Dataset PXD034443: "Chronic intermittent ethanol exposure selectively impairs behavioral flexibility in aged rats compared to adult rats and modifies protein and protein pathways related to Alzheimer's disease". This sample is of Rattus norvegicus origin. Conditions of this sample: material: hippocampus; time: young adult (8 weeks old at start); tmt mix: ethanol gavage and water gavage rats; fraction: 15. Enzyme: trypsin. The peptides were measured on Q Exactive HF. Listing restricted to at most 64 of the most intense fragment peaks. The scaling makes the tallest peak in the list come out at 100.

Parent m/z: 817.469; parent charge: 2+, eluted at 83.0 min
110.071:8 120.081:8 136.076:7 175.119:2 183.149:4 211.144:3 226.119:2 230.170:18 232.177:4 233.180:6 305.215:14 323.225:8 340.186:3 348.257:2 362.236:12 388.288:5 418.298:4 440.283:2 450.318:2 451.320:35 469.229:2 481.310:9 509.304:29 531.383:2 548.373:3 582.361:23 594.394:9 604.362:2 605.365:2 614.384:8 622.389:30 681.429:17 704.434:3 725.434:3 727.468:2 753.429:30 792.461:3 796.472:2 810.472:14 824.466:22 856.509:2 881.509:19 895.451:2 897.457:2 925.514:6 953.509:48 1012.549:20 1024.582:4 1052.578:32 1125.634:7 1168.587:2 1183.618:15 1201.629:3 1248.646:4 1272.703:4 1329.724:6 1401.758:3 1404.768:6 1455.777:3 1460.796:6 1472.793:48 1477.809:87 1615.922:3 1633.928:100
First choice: (tmtpro)-GFIMAEVMK(tmtpro)
Confidence: near certain
Formula: C62[13C]14H126N12[15N]4O18S2
Calculated mass: 1632.9229 Da
Explained intensity: 65%
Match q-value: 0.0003
Neutral mass: 1632.923 Da
Order not shown by the fragments: none
Ions assigned: Imm-F at 120.081, tag ion at 305.215, b1 at 362.236, y1 at 451.320, a2 at 481.310, b2 at 509.304, y2 at 582.361, a3 at 594.394, b3 at 622.389, y3 at 681.429, a4 at 725.434, b4 at 753.429, y4-H2O at 792.461, a5 at 796.472, y4 at 810.472, b5 at 824.466, y5 at 881.509, a6 at 925.514, b6 at 953.509, y6 at 1012.549, a7 at 1024.582, b7 at 1052.578, y7 at 1125.634, b8 at 1183.618, y8 at 1272.703, parent at 1633.928